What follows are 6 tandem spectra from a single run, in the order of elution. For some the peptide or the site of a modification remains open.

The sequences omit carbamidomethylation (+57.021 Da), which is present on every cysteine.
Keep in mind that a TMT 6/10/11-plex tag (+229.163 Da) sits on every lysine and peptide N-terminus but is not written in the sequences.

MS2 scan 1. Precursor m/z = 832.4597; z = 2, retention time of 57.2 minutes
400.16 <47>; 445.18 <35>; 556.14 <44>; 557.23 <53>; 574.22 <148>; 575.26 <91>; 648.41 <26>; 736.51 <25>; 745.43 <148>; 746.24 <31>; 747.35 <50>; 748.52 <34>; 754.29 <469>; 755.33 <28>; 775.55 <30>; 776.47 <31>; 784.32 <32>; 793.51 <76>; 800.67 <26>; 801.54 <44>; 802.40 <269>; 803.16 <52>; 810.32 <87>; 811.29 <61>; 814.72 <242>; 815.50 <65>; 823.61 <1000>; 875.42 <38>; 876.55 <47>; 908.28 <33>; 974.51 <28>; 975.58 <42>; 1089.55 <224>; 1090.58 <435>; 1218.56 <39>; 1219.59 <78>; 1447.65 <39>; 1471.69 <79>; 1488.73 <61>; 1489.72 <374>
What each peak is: 445.18 = y3+ | 574.22 = y4+ | 400.16 = b2+ | 648.41 = b4+ | 747.35 = b5+ | 875.42 = b6+ | 974.51 = b7+ | 1089.55 = b8+ | 1218.56 = b9+ | 1488.73 = b11+ | 556.14 = y4-H2O+ | 557.23 = y4-NH3+ | 1471.69 = b11-NH3+
Proposed peptide: GIFTVQVDENRR selected as M+1
Confidence: very strong

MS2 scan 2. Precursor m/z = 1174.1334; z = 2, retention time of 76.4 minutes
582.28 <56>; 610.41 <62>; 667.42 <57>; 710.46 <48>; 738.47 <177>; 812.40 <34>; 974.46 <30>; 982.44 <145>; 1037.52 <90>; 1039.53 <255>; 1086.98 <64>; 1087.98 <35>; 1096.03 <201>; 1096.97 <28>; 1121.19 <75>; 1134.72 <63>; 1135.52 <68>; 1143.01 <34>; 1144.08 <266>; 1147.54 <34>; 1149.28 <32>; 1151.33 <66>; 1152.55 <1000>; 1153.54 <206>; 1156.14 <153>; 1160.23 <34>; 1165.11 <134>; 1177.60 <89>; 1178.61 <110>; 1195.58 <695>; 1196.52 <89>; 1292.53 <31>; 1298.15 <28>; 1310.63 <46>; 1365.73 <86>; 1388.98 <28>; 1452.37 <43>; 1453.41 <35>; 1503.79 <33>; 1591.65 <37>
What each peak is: 812.40 = y8+ | 982.44 = y10+ | 1195.58 = y12+ | 1310.63 = y13+ | 974.46 = y20++ | 610.41 = b4+ | 667.42 = b5+ | 738.47 = b6+ | 1037.52 = b9+ | 1152.55 = b10+ | 1365.73 = b12+ | 1177.60 = y12-H2O+ | 1178.61 = y12-NH3+ | 1292.53 = y13-H2O+ | 1591.65 = y16-H2O+ | 1135.52 = b10-NH3+ | 582.28 = a4+ | 710.46 = a6+ | 1165.11 = precursor-H2O++ | 1153.54 = b10+ isotope | 1196.52 = y12+ isotope
Proposed peptide: LGPLGAP[Oxidation]GEDGRP[Oxidation]GPP[Oxidation]GSIGIR
Confidence: very weak

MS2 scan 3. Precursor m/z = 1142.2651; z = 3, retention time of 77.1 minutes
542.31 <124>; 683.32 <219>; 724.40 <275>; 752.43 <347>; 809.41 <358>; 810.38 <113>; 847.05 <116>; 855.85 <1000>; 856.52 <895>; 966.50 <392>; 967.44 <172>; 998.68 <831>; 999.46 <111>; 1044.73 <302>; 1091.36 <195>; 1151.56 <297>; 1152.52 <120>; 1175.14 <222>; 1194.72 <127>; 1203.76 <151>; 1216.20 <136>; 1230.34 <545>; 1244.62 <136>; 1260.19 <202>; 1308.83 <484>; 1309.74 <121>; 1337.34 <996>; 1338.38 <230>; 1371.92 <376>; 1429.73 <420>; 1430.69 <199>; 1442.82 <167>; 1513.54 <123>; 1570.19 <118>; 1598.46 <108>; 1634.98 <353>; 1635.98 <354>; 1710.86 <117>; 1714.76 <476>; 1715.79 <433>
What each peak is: none made
Proposed peptide: no confident match

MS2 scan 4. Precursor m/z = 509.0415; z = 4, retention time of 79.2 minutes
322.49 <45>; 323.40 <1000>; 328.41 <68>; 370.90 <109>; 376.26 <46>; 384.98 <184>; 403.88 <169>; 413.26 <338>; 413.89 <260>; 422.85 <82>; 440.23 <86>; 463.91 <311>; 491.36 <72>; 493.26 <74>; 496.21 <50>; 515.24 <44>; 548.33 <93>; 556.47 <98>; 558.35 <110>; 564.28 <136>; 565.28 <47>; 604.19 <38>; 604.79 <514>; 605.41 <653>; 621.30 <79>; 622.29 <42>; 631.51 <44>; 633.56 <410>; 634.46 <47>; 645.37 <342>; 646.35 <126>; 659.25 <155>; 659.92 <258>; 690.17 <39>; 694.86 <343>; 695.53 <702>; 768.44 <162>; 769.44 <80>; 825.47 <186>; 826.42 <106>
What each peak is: 376.26 = y1+ | 491.36 = y2+ | 548.33 = y3+ | 645.37 = y4+ | 323.40 = y4++ | 422.85 = y7++ | 556.47 = y10++ | 604.79 = y11++ | 633.56 = y12++ | 690.17 = y13++ | 558.35 = b4+ | 768.44 = b6+ | 384.98 = b6++ | 825.47 = b7+ | 413.26 = b7++ | 659.25 = b13++ | 694.86 = b14++ | 646.35 = y4+ isotope | 769.44 = b6+ isotope
Proposed peptide: GLTGPIGPP[Oxidation]GPAGAPGDK
Confidence: moderate

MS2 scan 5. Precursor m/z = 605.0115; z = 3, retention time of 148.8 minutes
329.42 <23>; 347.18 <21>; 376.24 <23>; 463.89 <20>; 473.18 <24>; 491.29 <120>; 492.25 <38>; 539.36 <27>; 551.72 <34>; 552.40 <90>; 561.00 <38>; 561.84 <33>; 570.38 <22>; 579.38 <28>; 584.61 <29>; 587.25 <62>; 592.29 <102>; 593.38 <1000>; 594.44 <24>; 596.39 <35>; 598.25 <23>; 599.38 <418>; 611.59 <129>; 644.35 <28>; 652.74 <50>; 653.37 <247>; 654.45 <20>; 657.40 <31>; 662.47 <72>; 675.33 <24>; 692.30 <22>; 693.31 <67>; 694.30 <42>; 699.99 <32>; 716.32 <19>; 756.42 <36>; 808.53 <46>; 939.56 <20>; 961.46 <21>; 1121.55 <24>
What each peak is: 376.24 = y1+ | 491.29 = y2+ | 592.29 = y3+ | 693.31 = y4+ | 347.18 = y4++ | 561.00 = b7++ | 611.59 = b8++ | 473.18 = y2-H2O+ | 675.33 = y4-H2O+ | 599.38 = precursor-H2O+++ | 492.25 = y2+ isotope
Proposed peptide: LIIWDSYTTN[Deamidated]K
Confidence: moderate

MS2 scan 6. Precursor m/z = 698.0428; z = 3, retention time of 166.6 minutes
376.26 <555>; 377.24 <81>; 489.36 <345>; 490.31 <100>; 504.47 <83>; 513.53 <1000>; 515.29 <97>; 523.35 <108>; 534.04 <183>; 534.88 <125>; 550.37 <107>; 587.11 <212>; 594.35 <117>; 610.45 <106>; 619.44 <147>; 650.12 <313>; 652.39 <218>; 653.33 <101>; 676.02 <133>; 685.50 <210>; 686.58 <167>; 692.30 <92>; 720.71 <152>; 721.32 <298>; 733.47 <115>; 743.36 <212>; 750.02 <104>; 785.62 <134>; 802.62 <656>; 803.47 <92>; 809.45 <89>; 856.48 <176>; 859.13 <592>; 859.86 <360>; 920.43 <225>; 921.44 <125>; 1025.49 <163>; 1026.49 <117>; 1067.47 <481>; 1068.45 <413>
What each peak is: 376.26 = y1+ | 489.36 = y2+ | 652.39 = y3+ | 1025.49 = y6+ | 513.53 = y6++ | 587.11 = y7++ | 920.43 = b6+ | 1067.47 = b7+ | 721.32 = b10++ | 802.62 = b11++ | 859.13 = b12++ | 692.30 = precursor-H2O+++ | 377.24 = y1+ isotope | 490.31 = y2+ isotope | 653.33 = y3+ isotope | 921.44 = b6+ isotope | 1026.49 = y6+ isotope | 1068.45 = b7+ isotope
Proposed peptide: QFSNDVFPEFYLK
Confidence: strong

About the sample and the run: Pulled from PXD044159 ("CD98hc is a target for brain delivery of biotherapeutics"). Derived from Homo sapiens. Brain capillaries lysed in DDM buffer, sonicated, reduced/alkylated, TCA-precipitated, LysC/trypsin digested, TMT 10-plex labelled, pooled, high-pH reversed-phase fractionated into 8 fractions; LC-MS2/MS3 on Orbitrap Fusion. Digestion enzyme: trypsin. Mass spectrometer: Orbitrap Fusion. Fragmentation method: CID. Fragment m/z values are accurate only to about 0.5.